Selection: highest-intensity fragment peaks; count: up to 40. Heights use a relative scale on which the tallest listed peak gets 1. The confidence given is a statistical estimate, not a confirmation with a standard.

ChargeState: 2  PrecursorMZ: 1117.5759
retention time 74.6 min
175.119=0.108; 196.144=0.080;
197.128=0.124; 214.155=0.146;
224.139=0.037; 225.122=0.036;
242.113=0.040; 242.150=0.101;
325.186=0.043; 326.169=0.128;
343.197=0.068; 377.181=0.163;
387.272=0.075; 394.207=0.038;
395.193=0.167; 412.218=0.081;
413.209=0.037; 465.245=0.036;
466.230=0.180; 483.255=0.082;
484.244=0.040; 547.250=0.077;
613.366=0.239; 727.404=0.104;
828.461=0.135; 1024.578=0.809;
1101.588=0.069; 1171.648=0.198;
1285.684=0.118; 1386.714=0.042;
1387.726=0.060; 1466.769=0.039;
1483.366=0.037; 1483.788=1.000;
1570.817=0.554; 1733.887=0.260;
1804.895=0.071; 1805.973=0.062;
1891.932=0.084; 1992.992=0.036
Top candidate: unknown
Measured neutral mass: 2233.137 Da

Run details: Sample: Hyphomicrobium sp. MC8b. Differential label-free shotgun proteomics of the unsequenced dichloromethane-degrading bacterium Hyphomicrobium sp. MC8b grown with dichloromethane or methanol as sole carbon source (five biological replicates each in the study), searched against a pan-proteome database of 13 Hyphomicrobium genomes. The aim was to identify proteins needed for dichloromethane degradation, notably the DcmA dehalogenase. Conditions of this sample: strain: MC8b; material: cells; medium: mineral minimal medium; time: exponential phase; genome: PRJEB40967. Enzymatic digestion was performed using trypsin. Instrument used: Q Exactive HF.